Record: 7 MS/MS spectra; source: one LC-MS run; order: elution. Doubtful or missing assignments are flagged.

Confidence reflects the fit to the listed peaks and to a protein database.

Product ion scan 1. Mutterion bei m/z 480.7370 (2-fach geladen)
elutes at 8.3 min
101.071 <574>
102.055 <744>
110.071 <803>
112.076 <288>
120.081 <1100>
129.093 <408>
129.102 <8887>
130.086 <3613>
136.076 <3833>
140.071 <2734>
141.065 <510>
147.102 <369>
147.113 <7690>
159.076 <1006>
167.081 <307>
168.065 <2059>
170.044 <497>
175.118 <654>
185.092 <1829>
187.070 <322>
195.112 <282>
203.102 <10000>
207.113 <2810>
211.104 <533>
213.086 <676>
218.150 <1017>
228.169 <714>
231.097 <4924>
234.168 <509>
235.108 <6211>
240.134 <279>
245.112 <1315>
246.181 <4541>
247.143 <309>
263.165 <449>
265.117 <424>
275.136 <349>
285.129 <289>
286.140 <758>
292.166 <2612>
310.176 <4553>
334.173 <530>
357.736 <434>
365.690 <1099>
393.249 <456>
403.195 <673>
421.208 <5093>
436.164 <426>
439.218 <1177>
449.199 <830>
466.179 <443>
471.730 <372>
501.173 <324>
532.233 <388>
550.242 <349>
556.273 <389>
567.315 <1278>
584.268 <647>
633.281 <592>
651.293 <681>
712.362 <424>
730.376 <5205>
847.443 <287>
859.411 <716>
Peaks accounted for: 102.055: immonium E; 129.102: y1-H2O+; 130.086: y1-NH3+; 136.076: immonium Y; 147.113: y1+; 203.102: a2+; 213.086: b2-H2O+; 231.097: b2+; 292.166: y2-H2O+; 310.176: y2+; 365.690: y5++; 421.208: y3-H2O+; 439.218: y3+; 471.730: p-H2O++; 567.315: y4+; 584.268: internal YKEY; 633.281: b5-H2O+; 651.293: b5+; 712.362: y5-H2O+; 730.376: y5+; 859.411: y6+
Putative peptide: TEYKEYK
Probability: 0.99
Modifications: none | Molecular formula: C44H65N9O15 | Residues the ladder does not order: none

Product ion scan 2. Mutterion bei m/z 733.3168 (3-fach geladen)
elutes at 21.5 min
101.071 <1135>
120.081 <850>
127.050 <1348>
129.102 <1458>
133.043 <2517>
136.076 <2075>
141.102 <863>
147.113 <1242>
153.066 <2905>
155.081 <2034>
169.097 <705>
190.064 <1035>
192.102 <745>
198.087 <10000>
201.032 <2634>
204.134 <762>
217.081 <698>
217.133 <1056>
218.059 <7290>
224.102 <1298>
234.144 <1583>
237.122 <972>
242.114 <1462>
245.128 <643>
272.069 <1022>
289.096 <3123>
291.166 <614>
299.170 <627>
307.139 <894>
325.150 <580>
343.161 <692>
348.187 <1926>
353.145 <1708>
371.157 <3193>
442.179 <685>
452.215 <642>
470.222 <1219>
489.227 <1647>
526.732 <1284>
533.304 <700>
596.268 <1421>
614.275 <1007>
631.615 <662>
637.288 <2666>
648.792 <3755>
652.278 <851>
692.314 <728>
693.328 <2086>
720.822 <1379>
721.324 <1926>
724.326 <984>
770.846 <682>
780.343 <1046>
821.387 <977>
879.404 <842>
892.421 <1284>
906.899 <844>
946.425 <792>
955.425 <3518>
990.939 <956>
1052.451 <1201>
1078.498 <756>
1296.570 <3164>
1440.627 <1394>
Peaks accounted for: 101.071: immonium Q; 120.081: immonium F; 129.102: y1-H2O+; 133.043: immonium C(cam); 147.113: y1+; 190.064: a2+; 204.134: y2+; 218.059: b2+; 224.102: internal PGS-H2O; 242.114: internal PGS; 289.096: b3+; 291.166: y3+; 348.187: y4+; 371.157: internal PGSE; 470.222: internal PGSEV; 526.732: y9++; 533.304: y5+; 637.288: y18+++; 648.792: y11++; 692.314: y12++; 693.328: y6+; 720.822: y13++; 721.324: y13++ iso1; 821.387: y7+; 892.421: y8+; 906.899: y17++; 946.425: y18-H2O++; 955.425: y18++; 990.939: y19++; 1052.451: y9+; 1296.570: y11+; 1440.627: y13+
Putative peptide: GC(cam)APGSEVGSPFC(cam)AQC(cam)K(cam)GSGK
Probability: 0.90
Modifications: carbamidomethylation on C2, carbamidomethylation on C13, carbamidomethylation on C16 and carbamidomethylation on K17 | Molecular formula: C88H140N28O32S3 | Residues the ladder does not order: G1-C2, G5-V8, P11-F12

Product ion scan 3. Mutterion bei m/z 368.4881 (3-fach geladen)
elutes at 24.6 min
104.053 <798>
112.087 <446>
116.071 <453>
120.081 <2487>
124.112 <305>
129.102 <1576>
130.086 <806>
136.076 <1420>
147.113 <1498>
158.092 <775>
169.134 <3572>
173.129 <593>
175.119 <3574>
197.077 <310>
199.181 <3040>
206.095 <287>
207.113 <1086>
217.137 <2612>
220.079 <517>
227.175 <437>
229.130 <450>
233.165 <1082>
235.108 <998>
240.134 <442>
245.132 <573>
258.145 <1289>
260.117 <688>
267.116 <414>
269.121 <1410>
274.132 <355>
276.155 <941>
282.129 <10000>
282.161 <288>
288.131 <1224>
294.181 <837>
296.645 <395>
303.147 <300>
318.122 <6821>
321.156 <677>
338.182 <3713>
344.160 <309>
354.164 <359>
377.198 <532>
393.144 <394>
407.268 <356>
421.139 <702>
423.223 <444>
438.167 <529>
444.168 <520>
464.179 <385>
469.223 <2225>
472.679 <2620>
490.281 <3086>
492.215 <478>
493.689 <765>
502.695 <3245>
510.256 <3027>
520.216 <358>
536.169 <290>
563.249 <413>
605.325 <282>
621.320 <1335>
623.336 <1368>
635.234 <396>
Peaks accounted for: 104.053: immonium M; 112.087: immonium R-NH3; 129.102: a2+; 136.076: immonium Y; 158.092: y1-NH3+; 175.119: y1+; 321.156: y2-NH3+; 338.182: y2+; 393.144: a4+; 421.139: b4+; 469.223: y3+; 493.689: y8-H2O++; 502.695: y8++; 635.234: b6+
Putative peptide: VGPEVDMYR and a calcium ion in place of two protons (+37.947 Da), position not fixed by the fragments
Probability: 0.90

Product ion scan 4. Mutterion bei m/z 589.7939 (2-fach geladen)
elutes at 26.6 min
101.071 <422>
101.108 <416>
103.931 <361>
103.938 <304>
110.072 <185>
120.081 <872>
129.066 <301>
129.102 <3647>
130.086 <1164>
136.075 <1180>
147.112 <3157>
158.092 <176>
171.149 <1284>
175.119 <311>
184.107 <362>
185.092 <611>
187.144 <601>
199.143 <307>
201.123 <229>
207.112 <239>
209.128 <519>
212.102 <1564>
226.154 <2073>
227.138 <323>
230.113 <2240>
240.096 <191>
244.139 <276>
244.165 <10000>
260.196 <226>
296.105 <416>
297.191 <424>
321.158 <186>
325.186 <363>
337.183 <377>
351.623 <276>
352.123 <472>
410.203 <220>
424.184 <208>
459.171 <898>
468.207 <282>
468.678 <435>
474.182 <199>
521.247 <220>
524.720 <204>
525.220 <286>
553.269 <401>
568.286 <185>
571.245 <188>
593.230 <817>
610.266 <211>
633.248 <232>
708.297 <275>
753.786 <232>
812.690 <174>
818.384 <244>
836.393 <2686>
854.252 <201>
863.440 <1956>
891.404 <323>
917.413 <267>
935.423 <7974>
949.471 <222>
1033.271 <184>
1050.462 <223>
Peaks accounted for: 101.071: a2+; 101.108: immonium K; 129.066: b2+; 129.102: y1-H2O+; 130.086: y1-NH3+; 147.112: y1+; 212.102: b3-H2O+; 226.154: y2-H2O+; 227.138: y2-NH3+; 230.113: b3+; 244.165: y2+; 325.186: b4-H2O+; 818.384: y7-H2O+; 836.393: y7+; 917.413: b9-H2O+; 935.423: b9+; 949.471: y8+
Putative peptide: GATLPMVQDPK and a sodium ion in place of a proton (+21.982 Da), position not fixed by the fragments
Probability: 0.90

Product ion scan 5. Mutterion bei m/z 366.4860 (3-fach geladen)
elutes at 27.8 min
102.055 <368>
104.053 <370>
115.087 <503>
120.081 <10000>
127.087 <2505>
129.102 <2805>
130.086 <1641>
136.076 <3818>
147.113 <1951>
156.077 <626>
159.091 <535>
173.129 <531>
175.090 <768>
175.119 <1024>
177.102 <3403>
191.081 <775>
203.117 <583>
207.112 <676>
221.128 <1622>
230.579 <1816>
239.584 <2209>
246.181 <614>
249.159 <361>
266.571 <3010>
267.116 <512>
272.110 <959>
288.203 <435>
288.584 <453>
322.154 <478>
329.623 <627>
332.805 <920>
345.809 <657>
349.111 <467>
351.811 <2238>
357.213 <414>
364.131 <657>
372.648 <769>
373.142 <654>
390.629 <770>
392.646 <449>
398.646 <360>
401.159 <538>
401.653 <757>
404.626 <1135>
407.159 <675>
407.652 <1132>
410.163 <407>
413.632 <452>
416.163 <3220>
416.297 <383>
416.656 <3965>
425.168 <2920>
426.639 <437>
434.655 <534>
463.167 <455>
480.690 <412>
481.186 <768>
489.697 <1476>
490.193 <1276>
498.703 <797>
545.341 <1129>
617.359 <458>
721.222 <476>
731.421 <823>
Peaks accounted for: 120.081: immonium F; 129.102: y1-H2O+; 130.086: y1-NH3+; 147.113: y1+; 221.128: a2+; 246.181: y2+; 272.110: y4-NH3++; 329.623: y5-NH3++; 332.805: y8+++; 372.648: y6-H2O++; 373.142: y6-NH3++; 416.163: y7-H2O++; 416.656: y7-NH3++; 425.168: y7++; 489.697: y8-H2O++; 490.193: y8-NH3++; 498.703: y8++
Putative peptide: TFSSDFEVK and a calcium ion in place of two protons (+37.947 Da), position not fixed by the fragments
Probability: 0.90

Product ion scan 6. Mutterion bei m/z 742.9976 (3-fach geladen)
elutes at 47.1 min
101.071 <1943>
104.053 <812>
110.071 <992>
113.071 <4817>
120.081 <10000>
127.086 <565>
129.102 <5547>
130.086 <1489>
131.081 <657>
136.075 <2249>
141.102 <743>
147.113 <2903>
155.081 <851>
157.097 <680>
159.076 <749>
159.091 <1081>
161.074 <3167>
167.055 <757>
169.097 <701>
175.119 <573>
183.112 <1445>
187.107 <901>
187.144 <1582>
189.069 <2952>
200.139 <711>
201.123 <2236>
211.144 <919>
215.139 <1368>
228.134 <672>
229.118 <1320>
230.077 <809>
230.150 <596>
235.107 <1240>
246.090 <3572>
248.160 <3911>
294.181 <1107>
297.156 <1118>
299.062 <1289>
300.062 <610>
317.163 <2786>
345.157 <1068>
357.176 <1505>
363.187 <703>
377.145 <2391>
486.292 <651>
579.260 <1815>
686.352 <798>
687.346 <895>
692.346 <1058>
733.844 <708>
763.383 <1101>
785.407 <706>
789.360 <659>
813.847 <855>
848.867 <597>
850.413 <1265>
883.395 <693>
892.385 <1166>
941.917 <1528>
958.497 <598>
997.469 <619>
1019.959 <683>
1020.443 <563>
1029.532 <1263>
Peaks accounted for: 104.053: immonium M; 120.081: immonium F; 129.102: y1-H2O+; 130.086: y1-NH3+; 131.081: internal SA-CO; 147.113: y1+; 157.097: internal GV; 159.076: internal SA; 161.074: a2+; 169.097: internal VS-H2O; 183.112: internal IS-H2O; 187.107: internal VS; 189.069: b2+; 201.123: internal IS; 230.150: y2-H2O+; 235.107: internal FS; 246.090: b3+; 248.160: y2+; 317.163: a4+; 345.157: b4+; 363.187: y3+; 579.260: y5+; 692.346: y6+; 763.383: y7+; 848.867: y16++; 850.413: y8+; 892.385: y17++; 941.917: y18++; 1019.959: y20++
Putative peptide: GMGVVSAFGDTADFSAISEDTK, carrying a sodium ion in place of a proton (+21.982 Da) at an undetermined site
Probability: 0.90

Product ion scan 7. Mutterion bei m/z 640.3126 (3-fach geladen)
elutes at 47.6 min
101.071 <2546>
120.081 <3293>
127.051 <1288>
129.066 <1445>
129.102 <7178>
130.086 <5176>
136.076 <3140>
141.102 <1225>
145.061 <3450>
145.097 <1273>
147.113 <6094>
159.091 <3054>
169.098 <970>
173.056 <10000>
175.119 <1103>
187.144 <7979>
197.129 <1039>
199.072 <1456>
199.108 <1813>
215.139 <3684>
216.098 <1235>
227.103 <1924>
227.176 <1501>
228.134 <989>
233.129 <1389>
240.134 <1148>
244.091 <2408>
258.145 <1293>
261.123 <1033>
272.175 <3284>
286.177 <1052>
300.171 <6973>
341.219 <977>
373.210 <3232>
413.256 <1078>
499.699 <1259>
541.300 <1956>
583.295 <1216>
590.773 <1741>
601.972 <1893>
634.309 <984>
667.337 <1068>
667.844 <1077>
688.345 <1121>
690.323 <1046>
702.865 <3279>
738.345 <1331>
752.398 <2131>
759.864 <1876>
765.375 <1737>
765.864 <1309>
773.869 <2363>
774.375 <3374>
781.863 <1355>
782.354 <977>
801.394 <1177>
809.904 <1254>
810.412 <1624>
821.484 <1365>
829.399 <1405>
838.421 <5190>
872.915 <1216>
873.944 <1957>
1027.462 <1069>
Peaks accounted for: none
Putative peptide: unidentified

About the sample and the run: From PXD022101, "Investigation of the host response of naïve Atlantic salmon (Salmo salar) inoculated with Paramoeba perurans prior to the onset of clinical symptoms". The biological source of the sample is Salmo salar. Serum diluted in Tris/SDS buffer, reduced with DTT, FASP clean-up, iodoacetamide alkylation, trypsin digestion, C18 StageTip desalting; 60 min C18 nanoLC gradient, Q Exactive data-dependent top-12 HCD, label-free. Recorded for this sample: material: blood serum. Proteolysis: trypsin. Note that the data were acquired on Q Exactive with HCD fragmentation.